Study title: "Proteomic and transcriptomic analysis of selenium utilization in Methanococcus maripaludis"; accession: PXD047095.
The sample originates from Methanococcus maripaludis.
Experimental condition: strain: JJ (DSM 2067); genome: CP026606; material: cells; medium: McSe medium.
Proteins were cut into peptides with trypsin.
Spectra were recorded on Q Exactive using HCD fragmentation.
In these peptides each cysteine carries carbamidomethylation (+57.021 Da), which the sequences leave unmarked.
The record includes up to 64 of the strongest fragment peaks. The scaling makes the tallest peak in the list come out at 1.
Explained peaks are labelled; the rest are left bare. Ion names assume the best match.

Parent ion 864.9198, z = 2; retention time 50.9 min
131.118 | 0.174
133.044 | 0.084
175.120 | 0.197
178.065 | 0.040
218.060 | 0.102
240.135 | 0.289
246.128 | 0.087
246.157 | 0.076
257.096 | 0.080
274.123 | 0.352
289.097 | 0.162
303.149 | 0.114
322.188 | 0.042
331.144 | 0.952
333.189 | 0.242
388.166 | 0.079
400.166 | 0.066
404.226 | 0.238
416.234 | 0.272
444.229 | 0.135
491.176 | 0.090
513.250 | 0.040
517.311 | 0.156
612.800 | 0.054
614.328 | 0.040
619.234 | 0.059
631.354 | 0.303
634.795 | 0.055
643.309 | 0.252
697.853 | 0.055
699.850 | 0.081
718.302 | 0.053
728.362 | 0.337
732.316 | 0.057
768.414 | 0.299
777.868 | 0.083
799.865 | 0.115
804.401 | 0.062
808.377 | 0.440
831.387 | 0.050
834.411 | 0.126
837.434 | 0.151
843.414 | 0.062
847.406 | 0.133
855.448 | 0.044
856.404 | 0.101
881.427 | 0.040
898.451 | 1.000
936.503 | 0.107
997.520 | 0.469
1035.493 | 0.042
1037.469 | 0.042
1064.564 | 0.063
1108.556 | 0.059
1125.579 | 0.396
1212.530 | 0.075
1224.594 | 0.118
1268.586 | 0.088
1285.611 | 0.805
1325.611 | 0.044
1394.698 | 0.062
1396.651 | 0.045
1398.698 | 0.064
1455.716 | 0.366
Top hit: not identified
Neutral mass: 1727.825 Da